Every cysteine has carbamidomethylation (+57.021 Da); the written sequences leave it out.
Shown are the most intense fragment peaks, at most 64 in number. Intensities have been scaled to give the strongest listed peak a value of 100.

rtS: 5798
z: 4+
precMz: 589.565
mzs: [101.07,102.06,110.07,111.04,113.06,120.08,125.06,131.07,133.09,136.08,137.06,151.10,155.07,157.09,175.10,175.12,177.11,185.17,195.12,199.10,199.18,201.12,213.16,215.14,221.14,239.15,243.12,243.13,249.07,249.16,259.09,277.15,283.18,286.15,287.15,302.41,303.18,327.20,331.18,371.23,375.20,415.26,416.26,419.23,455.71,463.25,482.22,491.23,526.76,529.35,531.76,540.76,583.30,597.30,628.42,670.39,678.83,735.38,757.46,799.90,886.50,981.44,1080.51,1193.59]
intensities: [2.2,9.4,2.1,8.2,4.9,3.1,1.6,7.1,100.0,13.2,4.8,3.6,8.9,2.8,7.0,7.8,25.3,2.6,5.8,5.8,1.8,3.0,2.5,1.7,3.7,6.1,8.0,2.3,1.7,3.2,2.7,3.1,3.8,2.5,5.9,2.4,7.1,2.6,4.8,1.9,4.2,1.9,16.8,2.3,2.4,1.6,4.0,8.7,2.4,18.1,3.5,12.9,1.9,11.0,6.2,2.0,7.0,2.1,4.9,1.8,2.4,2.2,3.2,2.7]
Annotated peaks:
- y1 +R, 175.12
- y2 +Q, 303.18
- y3 +L, 416.26
- y4 +L, 529.35
- y5 +V, 628.42
- y6 +E, 757.46
- y7 +E, 886.50
- b2 +EE, 259.09
- b7 2+, 455.71
- b8 +A, 981.44
- b8 2+, 491.23
- b9 +V, 1080.51
- b9 2+, 540.76
- b10 +L, 1193.59
- b10 2+, 597.30
- b11 2+ +Y, 678.83
- b12 2+ +L, 735.38
- b13 2+ +E, 799.90
- y2-NH3, 286.15
- b8-H2O 2+, 482.22
- b9-H2O 2+, 531.76
- a1, 102.06
- imm Q, 101.07
- imm H, 110.07
- imm Y, 136.08
Putative peptide: EEYHTHLAVLYLEEVLLQR
Confidence: very strong
PTMs: none | Calculated mass: 2354.2270 Da | Share of listed intensity explained: 37% | Taxon: Homo sapiens | Observed mass: 2354.231 Da | Residues the ladder does not order: Y3-L7

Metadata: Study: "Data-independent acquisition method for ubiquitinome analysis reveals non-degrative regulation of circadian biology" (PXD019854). Sample: Homo sapiens. Conditions of this sample: strain: U2OS; material: cells; treatment: MG132 (proteasome inhibitor); dose: 10 µM; time: 4 h; medium: DMEM with 10% fetal bovine serum; extract: diGly (K-ε-GG) antibody enrichment; fraction: pool P2. Protein digestion was performed with trypsin. Fragment spectra were generated by HCD and measured on Q Exactive.